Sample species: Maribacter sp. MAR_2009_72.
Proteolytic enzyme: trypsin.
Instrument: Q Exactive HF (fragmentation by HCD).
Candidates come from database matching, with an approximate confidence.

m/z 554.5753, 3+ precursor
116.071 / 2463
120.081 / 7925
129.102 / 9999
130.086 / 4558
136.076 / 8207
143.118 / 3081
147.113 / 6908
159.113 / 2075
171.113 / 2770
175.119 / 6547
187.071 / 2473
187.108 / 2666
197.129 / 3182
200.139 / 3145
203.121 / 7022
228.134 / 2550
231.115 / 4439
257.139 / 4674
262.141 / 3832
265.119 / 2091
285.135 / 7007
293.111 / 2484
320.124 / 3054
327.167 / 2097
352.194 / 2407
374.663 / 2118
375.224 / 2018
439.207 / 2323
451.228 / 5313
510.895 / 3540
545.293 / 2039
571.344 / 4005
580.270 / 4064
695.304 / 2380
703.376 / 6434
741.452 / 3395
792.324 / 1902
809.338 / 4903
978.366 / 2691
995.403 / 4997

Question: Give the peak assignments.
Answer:
* 175.119 = y1 +R
* 451.228 = y3 +FE
* 580.270 = y4 +E
* 695.304 = y5 +D
* 809.338 = y6 +N
* 995.403 = y8 +GE
* 510.895 = y13(3+)
* 231.115 = b2 +MV
* 203.121 = a2
* 120.081 = immonium F
* 136.076 = immonium Y

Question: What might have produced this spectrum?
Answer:
- MVSSYVGENDEFER | near certain